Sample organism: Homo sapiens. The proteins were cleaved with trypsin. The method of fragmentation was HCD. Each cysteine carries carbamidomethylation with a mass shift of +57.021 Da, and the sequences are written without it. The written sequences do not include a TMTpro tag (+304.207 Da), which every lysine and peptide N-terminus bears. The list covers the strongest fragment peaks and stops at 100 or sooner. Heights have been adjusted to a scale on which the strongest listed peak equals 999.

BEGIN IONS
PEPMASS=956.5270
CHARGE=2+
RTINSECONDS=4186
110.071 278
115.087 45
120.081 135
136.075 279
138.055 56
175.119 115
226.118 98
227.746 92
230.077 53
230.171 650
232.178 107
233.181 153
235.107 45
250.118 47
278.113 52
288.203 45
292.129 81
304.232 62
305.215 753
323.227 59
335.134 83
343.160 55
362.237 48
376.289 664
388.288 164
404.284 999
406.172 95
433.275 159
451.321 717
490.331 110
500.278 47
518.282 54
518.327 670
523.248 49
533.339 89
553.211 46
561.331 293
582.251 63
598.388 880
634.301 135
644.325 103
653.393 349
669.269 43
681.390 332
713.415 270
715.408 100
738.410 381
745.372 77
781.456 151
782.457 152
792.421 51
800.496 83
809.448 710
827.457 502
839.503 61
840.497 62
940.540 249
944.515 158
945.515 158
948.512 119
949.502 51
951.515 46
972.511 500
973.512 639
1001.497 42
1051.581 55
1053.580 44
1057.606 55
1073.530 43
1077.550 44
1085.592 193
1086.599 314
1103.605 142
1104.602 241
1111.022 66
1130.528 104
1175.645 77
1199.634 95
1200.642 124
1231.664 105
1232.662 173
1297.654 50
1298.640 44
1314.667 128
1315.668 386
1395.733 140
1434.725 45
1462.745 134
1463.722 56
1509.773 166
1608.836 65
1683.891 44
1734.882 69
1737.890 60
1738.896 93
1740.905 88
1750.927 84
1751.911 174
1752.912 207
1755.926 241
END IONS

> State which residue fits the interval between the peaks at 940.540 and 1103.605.
Gap of 163.065 observed, consistent with residue mass 163.063 for tyrosine (Y).

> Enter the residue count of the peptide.
The peptide is 11 residues long.

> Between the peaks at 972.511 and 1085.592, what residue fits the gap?
Subtraction gives 113.081, which matches the residue mass of leucine or isoleucine (L/I) (113.084).

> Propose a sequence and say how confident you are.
{"VNYGAYINDFK": "99%"}

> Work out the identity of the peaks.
{"451.321": "y1", "598.388": "y2", "713.415": "y3", "827.457": "y4", "940.540": "y5", "1103.605": "y6", "1231.664": "y8", "404.284": "b1", "518.327": "b2", "681.390": "b3", "738.410": "b4", "809.448": "b5", "972.511": "b6", "1085.592": "b7", "1199.634": "b8", "1314.667": "b9", "792.421": "b5-NH3", "376.289": "a1", "490.331": "a2", "653.393": "a3", "781.456": "a5", "944.515": "a6", "1057.606": "a7", "230.077": "internal ND", "235.107": "internal AY", "250.118": "internal NY-CO", "278.113": "internal NY", "292.129": "internal YGA", "335.134": "internal NYG", "343.160": "internal IND", "406.172": "internal NYGA", "120.081": "F immonium", "136.075": "Y immonium", "305.215": "intact tag", "782.457": "a5 13C", "945.515": "a6 13C", "1200.642": "b8 13C"}

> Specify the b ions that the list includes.
b1, b2, b3, b4, b5, b6, b7, b8 and b9.

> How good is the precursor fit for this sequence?
Theoretical m/z = 956.5266, thus error = +0.4 ppm.

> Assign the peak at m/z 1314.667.
Peak at m/z 1314.667, assigned b9: the first 9 residues (VNYGAYIND), charge 1+.